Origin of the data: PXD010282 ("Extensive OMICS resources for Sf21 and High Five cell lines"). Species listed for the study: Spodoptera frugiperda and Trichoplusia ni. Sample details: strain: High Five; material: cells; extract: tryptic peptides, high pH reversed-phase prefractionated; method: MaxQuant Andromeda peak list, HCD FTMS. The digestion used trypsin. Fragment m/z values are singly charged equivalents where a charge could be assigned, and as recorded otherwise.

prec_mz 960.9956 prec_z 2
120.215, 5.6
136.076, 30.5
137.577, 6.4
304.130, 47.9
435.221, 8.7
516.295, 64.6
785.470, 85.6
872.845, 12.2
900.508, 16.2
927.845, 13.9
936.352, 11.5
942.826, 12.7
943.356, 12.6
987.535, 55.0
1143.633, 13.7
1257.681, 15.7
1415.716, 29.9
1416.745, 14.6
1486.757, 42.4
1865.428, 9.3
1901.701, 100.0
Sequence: GTYIAGTNGVSN[Deamidated]GLVPMLR
Match confidence: highly likely
Alternatives: none found
Mods: deamidation on N12
Monoisotopic mass: 1919.9775 Da
Mass error: -0.4 ppm
Matched intensity: 67%
Bond coverage: 8 of 18
Residues the ladder does not order: G1-I4, G6-T7, G9-V10, G13-V15, P16-R19
Marked peaks: y7+ 785.47 | y4+ 516.30 | y9+ 987.54 | b3-H2O+ 304.13 | y15+ 1486.76 | Y immonium 136.08 | y14+ 1415.72 | y8+ 900.51 | y12+ 1257.68 | y11+ 1143.63 | b4+ 435.22